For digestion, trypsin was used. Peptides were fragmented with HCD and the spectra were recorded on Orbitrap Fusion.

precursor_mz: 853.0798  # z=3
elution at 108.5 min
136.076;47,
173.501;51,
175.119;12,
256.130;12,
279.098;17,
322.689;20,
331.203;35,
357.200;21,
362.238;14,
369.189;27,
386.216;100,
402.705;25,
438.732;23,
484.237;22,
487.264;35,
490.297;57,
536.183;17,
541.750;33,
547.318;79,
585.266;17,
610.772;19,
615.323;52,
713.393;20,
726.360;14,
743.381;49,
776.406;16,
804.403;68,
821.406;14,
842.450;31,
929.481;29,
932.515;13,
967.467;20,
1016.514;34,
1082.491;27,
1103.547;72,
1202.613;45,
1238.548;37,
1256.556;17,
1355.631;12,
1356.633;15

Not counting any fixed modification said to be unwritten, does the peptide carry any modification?
Yes, this peptide carries a TMTpro tag on the N-terminus and carbamidomethylation on C5.

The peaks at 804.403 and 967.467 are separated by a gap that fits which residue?
The spacing of 163.064 matches tyrosine (Y), whose residue mass is 163.063.

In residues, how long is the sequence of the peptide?
23 residues in total.

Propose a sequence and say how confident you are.
[TMTpro]-GQGPC[Carbamidomethyl]YDSSVVSSSVQGATPGGR
Estimated confidence: very strong

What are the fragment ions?
* 175.12 = y1
* 386.22 = y4
* 487.26 = y5
* 615.32 = y7
* 743.38 = y8
* 842.45 = y9
* 929.48 = y10
* 1016.51 = y11
* 1103.55 = y12
* 1202.61 = y13
* 362.24 = b1
* 490.30 = b2
* 547.32 = b3
* 804.40 = b5
* 967.47 = b6
* 1082.49 = b7
* 1256.56 = b9
* 1355.63 = b10
* 369.19 = y4-NH3
* 726.36 = y8-NH3
* 1238.55 = b9-H2O
* 776.41 = a5
* 256.13 = TPG internal
* 279.10 = YD internal
* 536.18 = PC[Carbamidomethyl]YD internal
* 136.08 = imm Y
* 1356.63 = b10+i

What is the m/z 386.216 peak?
The peak at m/z 386.216 is the ion y4, which here means the last 4 residues (PGGR), charge 1+.

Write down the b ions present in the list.
b1, b2, b3, b5, b6, b7, b9 and b10.

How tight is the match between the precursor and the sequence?
The m/z should be 853.0806 in theory, so the error is -0.9 ppm.

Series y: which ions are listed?
y1, y4, y5, y7, y8, y9, y10, y11, y12 and y13.